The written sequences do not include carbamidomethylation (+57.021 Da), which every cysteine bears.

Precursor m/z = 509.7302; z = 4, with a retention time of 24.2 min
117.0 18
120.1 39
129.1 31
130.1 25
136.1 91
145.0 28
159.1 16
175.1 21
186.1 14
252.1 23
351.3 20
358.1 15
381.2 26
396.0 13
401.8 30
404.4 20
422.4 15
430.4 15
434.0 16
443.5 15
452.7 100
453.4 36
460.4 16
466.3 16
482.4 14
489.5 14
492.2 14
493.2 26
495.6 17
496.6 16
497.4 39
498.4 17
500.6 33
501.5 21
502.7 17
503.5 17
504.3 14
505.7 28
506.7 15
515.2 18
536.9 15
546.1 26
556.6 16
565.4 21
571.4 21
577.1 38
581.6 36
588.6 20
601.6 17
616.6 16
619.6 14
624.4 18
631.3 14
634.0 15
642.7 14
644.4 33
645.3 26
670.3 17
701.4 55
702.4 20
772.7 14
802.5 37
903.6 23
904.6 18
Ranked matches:
* SGYGQHGSSSGQTTGFGQHR, probability 99%
Formula: C83H122N30O31
Calculated monoisotopic mass: 2034.8892 Da
Precursor error: +1.2 ppm
Matched intensity: 35%
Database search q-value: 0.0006
Protein match: Filaggrin-2 (FLG2, Q5D862)
Species: Homo sapiens
Stretches of unproven order: S1-Y3, G4-Q5, H6-S9, S10-Q12, G17-H19
Assignments: 175.1 (y1); 497.4 (y4); 644.4 (y5); 701.4 (y6); 351.3 (y6 2+); 802.5 (y7); 401.8 (y7 2+); 903.6 (y8); 588.6 (y11 2+); 772.7 (y15 2+); 577.1 (y17 3+); 493.2 (b5); 670.3 (b7-NH3); 120.1 (Imm-F); 136.1 (Imm-Y); 498.4 (y4 M+1); 702.4 (y6 M+1)

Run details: Source species: Homo sapiens. Experimental condition: material: neuron-derived exosomes from blood plasma; clinical group: Parkinson disease; extract: L1CAM immunocapture, S-trap tryptic digest. The proteins underwent trypsin digestion. Fragmentation by HCD; spectra measured on Orbitrap Fusion. Fragment tolerance: 0.5 m/z.